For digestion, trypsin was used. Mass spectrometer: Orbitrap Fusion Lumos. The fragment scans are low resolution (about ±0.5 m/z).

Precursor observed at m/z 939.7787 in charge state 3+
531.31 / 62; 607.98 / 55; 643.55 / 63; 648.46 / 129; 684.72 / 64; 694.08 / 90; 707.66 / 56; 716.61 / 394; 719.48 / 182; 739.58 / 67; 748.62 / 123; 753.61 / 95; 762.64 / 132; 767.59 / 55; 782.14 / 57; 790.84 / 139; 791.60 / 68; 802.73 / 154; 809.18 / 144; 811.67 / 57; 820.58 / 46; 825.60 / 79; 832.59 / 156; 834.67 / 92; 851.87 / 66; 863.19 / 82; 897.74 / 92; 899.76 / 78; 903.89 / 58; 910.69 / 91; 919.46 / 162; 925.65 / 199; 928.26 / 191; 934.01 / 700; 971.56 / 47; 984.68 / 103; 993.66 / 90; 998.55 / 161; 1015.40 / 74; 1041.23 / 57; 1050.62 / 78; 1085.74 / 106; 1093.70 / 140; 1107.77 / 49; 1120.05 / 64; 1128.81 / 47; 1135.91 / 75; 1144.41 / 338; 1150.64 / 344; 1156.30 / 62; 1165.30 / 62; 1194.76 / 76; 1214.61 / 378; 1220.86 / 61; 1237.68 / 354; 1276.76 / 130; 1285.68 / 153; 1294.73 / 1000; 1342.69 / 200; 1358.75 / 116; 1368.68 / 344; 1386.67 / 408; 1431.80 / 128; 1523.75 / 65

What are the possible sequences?
TYEHPRVDTDATHGSGC(cam)TLASAITTR
Estimated confidence: 99%

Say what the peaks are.
b4 at 531.31; b11^2+ at 643.55; y6 at 648.46; b12^2+ at 694.08; y14^2+ at 716.61; y7 at 719.48; b13-18^2+ at 753.61; b13^2+ at 762.64; b14^2+ at 790.84; y16^2+ at 802.73; b15-18^2+ at 825.60; y8 at 832.59; b15^2+ at 834.67; b16^2+ at 863.19; y18^2+ at 910.69; b18-18^2+ at 984.68; b18^2+ at 993.66; b8 at 998.55; b19-18^2+ at 1041.23; b20^2+ at 1085.74; y10 at 1093.70; b21-18^2+ at 1120.05; y22^2+ at 1144.41; y11 at 1150.64; b10 at 1214.61; y12 at 1237.68; b11 at 1285.68; y13 at 1294.73; y25^2+ or a12 at 1358.75; b12-18 at 1368.68; b12 at 1386.67; y14 at 1431.80; b13 at 1523.75